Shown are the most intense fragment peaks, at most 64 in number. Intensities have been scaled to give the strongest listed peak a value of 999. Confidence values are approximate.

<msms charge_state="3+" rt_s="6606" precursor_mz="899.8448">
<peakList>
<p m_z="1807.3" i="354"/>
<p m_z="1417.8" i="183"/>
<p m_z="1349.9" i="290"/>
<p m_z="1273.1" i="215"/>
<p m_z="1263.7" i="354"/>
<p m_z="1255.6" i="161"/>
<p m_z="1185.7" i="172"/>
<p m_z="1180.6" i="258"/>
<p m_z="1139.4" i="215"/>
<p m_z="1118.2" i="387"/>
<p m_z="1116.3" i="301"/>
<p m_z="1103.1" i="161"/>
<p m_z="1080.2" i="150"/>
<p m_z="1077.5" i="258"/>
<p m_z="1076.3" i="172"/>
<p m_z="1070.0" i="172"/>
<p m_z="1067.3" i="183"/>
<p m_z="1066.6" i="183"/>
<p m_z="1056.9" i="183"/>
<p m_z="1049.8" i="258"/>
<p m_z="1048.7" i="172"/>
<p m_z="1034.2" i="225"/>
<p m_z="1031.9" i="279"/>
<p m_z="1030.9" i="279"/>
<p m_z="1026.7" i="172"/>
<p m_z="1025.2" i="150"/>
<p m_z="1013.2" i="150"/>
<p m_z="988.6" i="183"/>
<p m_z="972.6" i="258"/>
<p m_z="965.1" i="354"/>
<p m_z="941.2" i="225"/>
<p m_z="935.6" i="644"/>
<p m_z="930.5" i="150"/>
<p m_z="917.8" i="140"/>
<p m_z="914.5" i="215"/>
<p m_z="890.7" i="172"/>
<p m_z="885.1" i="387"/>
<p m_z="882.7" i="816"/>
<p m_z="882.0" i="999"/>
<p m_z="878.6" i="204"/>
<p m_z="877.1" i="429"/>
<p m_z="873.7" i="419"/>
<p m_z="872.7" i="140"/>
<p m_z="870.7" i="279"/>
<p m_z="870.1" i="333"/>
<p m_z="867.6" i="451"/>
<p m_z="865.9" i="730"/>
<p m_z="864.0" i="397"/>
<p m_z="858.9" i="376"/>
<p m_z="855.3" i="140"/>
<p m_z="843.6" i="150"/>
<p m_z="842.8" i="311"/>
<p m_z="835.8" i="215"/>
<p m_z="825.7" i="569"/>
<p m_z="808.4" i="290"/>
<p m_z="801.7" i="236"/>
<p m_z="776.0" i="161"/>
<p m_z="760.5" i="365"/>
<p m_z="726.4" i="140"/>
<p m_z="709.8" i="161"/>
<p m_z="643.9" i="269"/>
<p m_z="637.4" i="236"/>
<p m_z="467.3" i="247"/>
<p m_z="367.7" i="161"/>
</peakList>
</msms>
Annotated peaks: 467.3 is y3; 637.4 is y5; 878.6 is y8; 935.6 is y9; 1048.7 is y10; 1349.9 is y13; 825.7 is b16++; 882.0 is b17++; 1030.9 is b21++; 1066.6 is b22++; 1116.3 is b23++; 1180.6 is b24++; 1417.8 is b14-H2O
Proposed sequence: AALLGPELTLQQISTILGGLAAVEYR [60%]
Precursor neutral mass: 2696.513 Da

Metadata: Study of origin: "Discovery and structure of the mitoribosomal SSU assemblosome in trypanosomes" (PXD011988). The biological material was derived from Trypanosoma brucei brucei TREU927. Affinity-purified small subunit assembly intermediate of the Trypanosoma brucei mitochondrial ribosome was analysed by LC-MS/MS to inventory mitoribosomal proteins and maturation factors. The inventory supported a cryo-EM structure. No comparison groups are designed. The sample: strain: TREU927; material: affinity-purified mitoribosomal small subunit assembly intermediate. Proteins were cut into peptides with trypsin. Data acquired on LTQ Orbitrap Elite. Fragments were measured at unit resolution, so match them within 0.5 m/z.